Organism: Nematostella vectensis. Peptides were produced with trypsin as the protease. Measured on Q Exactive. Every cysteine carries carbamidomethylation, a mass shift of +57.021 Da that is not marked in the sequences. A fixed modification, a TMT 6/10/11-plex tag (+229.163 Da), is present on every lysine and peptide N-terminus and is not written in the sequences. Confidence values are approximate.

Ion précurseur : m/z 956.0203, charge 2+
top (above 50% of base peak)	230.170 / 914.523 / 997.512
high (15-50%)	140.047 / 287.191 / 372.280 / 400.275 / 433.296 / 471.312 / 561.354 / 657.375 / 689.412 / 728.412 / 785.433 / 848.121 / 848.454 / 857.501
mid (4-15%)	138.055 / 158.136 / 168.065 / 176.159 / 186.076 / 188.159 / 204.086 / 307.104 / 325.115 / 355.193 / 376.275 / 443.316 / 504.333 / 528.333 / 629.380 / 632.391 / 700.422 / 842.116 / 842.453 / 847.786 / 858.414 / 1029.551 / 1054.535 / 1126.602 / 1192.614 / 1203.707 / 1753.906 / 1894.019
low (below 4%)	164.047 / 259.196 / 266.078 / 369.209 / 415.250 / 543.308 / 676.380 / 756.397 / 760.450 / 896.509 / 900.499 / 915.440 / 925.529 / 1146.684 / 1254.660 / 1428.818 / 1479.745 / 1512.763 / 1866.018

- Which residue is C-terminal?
  Residue: lysine (K).

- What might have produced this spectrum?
  GIAGEAGPDGPAGAQGK
Confidence: confident

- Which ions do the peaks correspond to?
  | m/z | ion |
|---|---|
| 230.170 | cleaved tag |
| 259.196 | a1 |
| 287.191 | b1 |
| 372.280 | a2 |
| 376.275 | y1 |
| 400.275 | b2 |
| 433.296 | y2 |
| 443.316 | a3 |
| 471.312 | b3 |
| 528.333 | b4 |
| 561.354 | y3 |
| 629.380 | a5 |
| 632.391 | y4 |
| 657.375 | b5 |
| 689.412 | y5 |
| 700.422 | a6 |
| 728.412 | b6 |
| 760.450 | y6 |
| 785.433 | b7 |
| 857.501 | y7 |
| 914.523 | y8 |
| 997.512 | b9 |
| 1029.551 | y9 |
| 1054.535 | b10 |
| 1126.602 | y10 |
| 1254.660 | y12 |